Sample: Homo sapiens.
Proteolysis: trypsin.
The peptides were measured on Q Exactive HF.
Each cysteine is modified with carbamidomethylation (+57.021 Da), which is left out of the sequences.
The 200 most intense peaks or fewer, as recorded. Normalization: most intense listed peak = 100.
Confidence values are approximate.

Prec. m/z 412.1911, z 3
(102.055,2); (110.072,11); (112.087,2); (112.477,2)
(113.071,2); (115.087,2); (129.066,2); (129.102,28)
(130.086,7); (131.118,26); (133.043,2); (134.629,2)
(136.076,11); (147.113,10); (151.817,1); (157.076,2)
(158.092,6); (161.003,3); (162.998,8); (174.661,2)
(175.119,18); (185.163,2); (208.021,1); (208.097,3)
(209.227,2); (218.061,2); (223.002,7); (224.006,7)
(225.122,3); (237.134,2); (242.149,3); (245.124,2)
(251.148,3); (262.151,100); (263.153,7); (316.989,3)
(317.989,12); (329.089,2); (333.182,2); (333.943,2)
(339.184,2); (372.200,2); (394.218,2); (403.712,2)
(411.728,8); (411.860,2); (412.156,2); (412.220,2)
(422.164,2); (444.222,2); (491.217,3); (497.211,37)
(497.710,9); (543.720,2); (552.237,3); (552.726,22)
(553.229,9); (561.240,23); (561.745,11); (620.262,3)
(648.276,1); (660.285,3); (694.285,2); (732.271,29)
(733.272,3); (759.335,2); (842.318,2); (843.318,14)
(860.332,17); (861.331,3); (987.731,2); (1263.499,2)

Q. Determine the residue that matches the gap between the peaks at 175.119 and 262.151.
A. Delta = 87.032; match: serine (S) (residue mass 87.032).

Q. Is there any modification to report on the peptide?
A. No, none.

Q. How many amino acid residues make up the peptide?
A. Its length is 10 residues.

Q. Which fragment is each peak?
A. 175.119 = y1 | 262.151 = y2 | 491.217 = y4 | 620.262 = y5 | 497.211 = y8++ | 561.240 = y9++ | 242.149 = b2 | 158.092 = y1-NH3 | 245.124 = y2-NH3 | 759.335 = y6-NH3 | 552.237 = y9-H2O++ | 552.726 = y9-NH3++ | 225.122 = b2-NH3 | 218.061 = internal GC | 102.055 = immonium E | 112.087 = immonium R-NH3 | 133.043 = immonium C(cam) | 263.153 = y2 M+1 | 497.710 = y8++ M+1 | 553.229 = y9-NH3++ M+1 | 561.745 = y9++ M+1

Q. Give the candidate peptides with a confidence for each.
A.
1) LQGCRENDSR - 99%

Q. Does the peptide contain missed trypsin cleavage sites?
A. 1 missed, following R5.

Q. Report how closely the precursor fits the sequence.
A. The deviation from the calculated m/z of 412.1913 is -0.5 ppm.